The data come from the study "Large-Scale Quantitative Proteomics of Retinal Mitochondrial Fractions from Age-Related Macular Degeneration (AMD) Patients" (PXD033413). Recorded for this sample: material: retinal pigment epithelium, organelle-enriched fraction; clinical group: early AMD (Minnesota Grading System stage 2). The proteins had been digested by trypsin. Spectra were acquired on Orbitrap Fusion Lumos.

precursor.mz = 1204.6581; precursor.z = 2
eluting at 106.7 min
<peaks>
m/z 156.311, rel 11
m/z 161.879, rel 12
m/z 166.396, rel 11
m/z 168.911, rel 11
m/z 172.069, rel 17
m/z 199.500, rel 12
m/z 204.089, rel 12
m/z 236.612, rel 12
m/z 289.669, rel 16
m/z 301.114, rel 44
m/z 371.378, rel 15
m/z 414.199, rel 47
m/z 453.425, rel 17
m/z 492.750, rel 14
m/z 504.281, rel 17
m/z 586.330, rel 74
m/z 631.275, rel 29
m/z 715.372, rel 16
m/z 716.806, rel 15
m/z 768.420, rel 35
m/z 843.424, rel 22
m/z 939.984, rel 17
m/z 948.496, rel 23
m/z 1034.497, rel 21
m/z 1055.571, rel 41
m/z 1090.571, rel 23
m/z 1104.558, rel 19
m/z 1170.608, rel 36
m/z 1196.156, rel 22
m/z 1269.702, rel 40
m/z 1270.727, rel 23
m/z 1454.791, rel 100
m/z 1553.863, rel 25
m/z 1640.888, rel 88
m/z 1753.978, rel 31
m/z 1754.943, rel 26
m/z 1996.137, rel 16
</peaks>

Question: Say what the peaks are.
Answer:
mz,ion
586.330,y6
715.372,y7 +E
843.424,y8 +Q
1055.571,y10 +VI
1170.608,y11 +D
1454.791,y14 +GKV
1553.863,y15 +V
1640.888,y16 +S
1753.978,y17 +I
172.069,b2 +NG
301.114,b3 +E
414.199,b4 +I
768.420,b7 +LQI
1196.156,precursor-17^2

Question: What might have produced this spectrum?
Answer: NGEILQISVGKVDVIQEPGLSGR (confident, 99%)

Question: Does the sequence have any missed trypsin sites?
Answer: Missed sites: 1, after K11.